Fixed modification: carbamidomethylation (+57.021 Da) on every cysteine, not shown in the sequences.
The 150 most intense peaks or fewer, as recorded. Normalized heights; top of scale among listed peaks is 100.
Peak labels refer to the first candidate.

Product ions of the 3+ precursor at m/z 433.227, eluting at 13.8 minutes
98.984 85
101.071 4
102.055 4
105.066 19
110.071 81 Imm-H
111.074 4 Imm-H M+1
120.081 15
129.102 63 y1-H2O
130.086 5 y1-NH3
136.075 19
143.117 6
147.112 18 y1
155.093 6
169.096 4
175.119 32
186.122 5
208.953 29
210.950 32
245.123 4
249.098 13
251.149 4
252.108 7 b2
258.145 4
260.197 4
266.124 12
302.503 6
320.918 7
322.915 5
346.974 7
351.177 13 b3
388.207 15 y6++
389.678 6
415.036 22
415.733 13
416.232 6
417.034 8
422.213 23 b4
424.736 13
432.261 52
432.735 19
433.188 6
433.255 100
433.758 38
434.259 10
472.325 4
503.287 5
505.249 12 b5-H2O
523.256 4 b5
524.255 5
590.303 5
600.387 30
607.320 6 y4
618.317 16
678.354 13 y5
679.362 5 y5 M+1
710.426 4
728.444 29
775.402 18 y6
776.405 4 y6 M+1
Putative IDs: {"HNVATPANW[Dioxidation]KK": "strong"}
PTMs: dioxidation on W9 | Formula: C57H88N18O17 | Calculated mass: 1296.6575 Da | Intensity explained: 29% | Cleavages seen: 7 of 10 | Source protein: 1-Cys peroxiredoxin (100117827, A0A7M7H1T5) | Location: 169-179 | Species: Nasonia vitripennis | Residues the ladder does not order: H1-N2, N8-K10

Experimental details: The biological source of the sample is Nasonia vitripennis. The protease used was trypsin. The instrument in this experiment was Q Exactive HF.